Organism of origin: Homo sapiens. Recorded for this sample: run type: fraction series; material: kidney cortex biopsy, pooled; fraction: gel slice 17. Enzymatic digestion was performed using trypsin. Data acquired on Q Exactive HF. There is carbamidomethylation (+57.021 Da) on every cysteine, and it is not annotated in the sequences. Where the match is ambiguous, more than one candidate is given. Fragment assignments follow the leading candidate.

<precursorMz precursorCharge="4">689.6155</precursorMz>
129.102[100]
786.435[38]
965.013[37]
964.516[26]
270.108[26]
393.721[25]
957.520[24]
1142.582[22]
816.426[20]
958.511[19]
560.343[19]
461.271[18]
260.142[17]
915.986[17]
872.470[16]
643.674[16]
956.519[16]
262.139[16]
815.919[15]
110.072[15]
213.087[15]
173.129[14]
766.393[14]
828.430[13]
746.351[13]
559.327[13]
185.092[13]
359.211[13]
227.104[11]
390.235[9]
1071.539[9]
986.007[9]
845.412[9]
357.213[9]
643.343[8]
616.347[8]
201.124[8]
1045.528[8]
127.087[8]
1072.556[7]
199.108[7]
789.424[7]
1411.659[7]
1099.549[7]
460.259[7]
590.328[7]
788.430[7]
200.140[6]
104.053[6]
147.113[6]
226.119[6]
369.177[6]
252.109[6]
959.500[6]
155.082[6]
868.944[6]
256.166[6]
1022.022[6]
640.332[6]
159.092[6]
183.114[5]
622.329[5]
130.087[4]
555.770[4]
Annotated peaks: y_1 +K = 147.113 | y_2 +D = 262.139 | y_3 +K = 390.235 | y_4 +A = 461.271 | y_5 +V = 560.343 | y_7 +PE = 786.435 | y_7²⁺ = 393.721 | y_13²⁺ = 766.393 | y_14²⁺ +V = 815.919 | y_15²⁺ +L = 872.470 | y_16²⁺ +S = 915.986 | y_17²⁺ +P = 964.516 | y_17³⁺ = 643.343 | y_18²⁺ +D = 1022.022 | b_2 +MK = 260.142 | b_3 +V = 359.211 | b_4 +T = 460.259 | b_5 +V = 559.327 | b_6 +G = 616.347 | b_8 +PD = 828.430 | y_1-H2O = 129.102 | y_1-NH3 = 130.087 | int(GPD) = 270.108 | int(VTVG) = 357.213 | int(VGPD) = 369.177 | int(PEVAKD) = 640.332 | M immonium = 104.053 | y_17³⁺ 13C = 643.674 | y_14²⁺ 13C = 816.426 | y_17²⁺ 13C = 965.013
Match: MKVTVGPDPSLVYRPDVDPEVAKDK (high)
Mods: none; Molecular formula: C122H199N31O39S; Calculated monoisotopic mass: 2754.4262 Da; Bond coverage: 17 of 24; Protein match: Inositol oxygenase (MIOX, Q9UGB7); Organism: Homo sapiens; Measured neutral mass: 2754.433 Da